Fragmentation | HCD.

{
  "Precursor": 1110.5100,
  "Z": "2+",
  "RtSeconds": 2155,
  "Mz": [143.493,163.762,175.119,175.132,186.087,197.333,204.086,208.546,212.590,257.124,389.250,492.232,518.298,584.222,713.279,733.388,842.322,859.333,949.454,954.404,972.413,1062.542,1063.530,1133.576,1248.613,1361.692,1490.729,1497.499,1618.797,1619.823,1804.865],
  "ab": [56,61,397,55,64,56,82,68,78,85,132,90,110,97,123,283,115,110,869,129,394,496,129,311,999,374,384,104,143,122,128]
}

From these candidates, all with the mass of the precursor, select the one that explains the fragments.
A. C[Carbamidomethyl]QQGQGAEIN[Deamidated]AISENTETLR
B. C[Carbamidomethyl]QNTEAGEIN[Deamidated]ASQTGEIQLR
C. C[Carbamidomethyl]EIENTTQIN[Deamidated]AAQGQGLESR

(A)

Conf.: confident, 98%
Matched peaks: 175.119 (y1), 186.087 (QG internal), 257.124 (QQ internal), 389.250 (y3), 518.298 (y4), 584.222 (b5-H2O), 713.279 (b7-NH3), 733.388 (y6), 842.322 (b8-NH3), 859.333 (b8), 949.454 (y8), 954.404 (b9-H2O), 972.413 (b9), 1062.542 (y9), 1133.576 (y10), 1248.613 (y11), 1361.692 (y12), 1490.729 (y13), 1618.797 (y15)